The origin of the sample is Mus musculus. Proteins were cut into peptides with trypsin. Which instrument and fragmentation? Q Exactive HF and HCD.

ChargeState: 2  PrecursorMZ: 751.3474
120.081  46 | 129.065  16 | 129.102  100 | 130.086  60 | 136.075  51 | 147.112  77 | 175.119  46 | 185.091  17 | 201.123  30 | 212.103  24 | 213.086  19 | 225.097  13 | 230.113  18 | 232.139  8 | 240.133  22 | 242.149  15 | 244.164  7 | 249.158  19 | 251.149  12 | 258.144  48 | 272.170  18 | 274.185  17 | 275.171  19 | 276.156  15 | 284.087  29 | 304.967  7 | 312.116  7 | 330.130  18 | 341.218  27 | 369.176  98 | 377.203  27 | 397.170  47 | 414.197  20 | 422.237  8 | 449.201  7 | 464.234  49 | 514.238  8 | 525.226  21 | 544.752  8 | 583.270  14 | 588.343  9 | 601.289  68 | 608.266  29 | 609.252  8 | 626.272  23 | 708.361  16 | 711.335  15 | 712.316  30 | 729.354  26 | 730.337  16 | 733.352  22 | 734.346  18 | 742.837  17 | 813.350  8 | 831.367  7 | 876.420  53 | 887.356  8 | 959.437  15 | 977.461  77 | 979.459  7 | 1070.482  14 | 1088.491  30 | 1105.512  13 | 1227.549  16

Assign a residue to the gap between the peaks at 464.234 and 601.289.
The step is 137.055; histidine (H) has residue mass 137.059 and matches it.

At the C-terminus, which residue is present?
Lysine, written K.

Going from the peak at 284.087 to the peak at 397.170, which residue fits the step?
The residue mass of leucine or isoleucine (L/I) is 113.084, which matches the gap of 113.083.

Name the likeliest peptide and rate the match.
[Gln->pyro-Glu]-QGDLQTFQHSTEK
Confidence: confident

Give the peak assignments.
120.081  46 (immonium F) | 129.065  16 (?) | 129.102  100 (y1-H2O) | 130.086  60 (y1-NH3) | 136.075  51 (?) | 147.112  77 (y1) | 175.119  46 (?) | 185.091  17 (?) | 201.123  30 (?) | 212.103  24 (internal QT-H2O) | 213.086  19 (?) | 225.097  13 (internal HS) | 230.113  18 (internal QT) | 232.139  8 (?) | 240.133  22 (?) | 242.149  15 (internal LQ) | 244.164  7 (?) | 249.158  19 (?) | 251.149  12 (?) | 258.144  48 (y2-H2O) | 272.170  18 (?) | 274.185  17 (?) | 275.171  19 (?) | 276.156  15 (y2) | 284.087  29 (b3) | 304.967  7 (?) | 312.116  7 (?) | 330.130  18 (?) | 341.218  27 (?) | 369.176  98 (a4) | 377.203  27 (y3) | 397.170  47 (b4) | 414.197  20 (internal GDLQ) | 422.237  8 (?) | 449.201  7 (?) | 464.234  49 (y4) | 514.238  8 (internal TFQH) | 525.226  21 (b5) | 544.752  8 (y9-NH3++) | 583.270  14 (?) | 588.343  9 (?) | 601.289  68 (y5) | 608.266  29 (b6-H2O) | 609.252  8 (b6-NH3) | 626.272  23 (b6) | 708.361  16 (?) | 711.335  15 (y6-H2O) | 712.316  30 (y6-NH3) | 729.354  26 (y6) | 730.337  16 (?) | 733.352  22 (?) | 734.346  18 (?) | 742.837  17 (parent-NH3++) | 813.350  8 (?) | 831.367  7 (?) | 876.420  53 (y7) | 887.356  8 (?) | 959.437  15 (?) | 977.461  77 (y8) | 979.459  7 (?) | 1070.482  14 (?) | 1088.491  30 (y9-NH3) | 1105.512  13 (y9) | 1227.549  16 (?)

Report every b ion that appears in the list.
b3, b4, b5 and b6.

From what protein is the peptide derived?
Testis expressed gene 16 (Tex16, F6Z198), residues 485 to 497.

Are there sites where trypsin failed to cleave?
No missed sites.